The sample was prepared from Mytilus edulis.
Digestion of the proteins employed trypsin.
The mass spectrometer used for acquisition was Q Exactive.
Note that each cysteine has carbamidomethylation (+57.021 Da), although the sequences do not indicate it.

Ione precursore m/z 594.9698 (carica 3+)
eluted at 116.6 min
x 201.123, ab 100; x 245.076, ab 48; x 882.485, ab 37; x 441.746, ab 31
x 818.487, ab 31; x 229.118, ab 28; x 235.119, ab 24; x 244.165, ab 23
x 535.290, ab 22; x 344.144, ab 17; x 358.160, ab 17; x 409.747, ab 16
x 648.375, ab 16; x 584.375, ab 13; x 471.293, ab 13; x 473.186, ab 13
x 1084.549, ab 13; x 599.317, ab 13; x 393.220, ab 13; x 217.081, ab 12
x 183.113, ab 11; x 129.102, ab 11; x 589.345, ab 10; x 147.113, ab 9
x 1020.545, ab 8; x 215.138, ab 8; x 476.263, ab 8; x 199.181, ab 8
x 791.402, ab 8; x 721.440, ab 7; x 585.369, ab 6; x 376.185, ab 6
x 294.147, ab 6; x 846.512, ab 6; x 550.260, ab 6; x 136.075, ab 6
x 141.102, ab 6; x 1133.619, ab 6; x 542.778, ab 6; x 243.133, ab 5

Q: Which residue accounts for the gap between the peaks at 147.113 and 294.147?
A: gap=147.034; residue=methionine (M) with oxidation; residue mass=147.035

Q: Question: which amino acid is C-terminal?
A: Lysine, K.

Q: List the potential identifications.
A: DLDEILSDPHIGALM[Oxidation]K 99%

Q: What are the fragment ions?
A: 129.102 y1-H2O; 147.113 y1; 201.123 a2; 215.138 int. EI-CO; 217.081 int. DE-CO; 229.118 b2; 235.119 int. PH; 243.133 int. EI; 245.076 int. DE; 294.147 y2; 344.144 b3; 358.160 int. LDE; 393.220 y7++; 409.747 y8-CH4SO++; 441.746 y8++; 471.293 y5-CH4SO; 473.186 b4; 476.263 int. PHIGA; 535.290 y5; 542.778 y10++; 584.375 y6-CH4SO; 589.345 int. PHIGAL; 599.317 y11++; 648.375 y6; 818.487 y8-CH4SO; 882.485 y8; 1020.545 y10-CH4SO; 1084.549 y10

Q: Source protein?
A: MAGUK p55 subfamily member 6,MAGUK p55 subfamily member 2 (MEDL_13447, A0A8S3QQ05), residues 94 to 109 (shared; other genes: 1).

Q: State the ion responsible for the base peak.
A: m/z 201.123 is identified as a2, representing the first 2 residues (DL), charge 1+, minus CO.

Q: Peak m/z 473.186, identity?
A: m/z 473.186 represents b4, namely the first 4 residues (DLDE), charge 1+.

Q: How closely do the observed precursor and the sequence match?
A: The calculated m/z comes out at 594.9696, for an error of +0.3 ppm.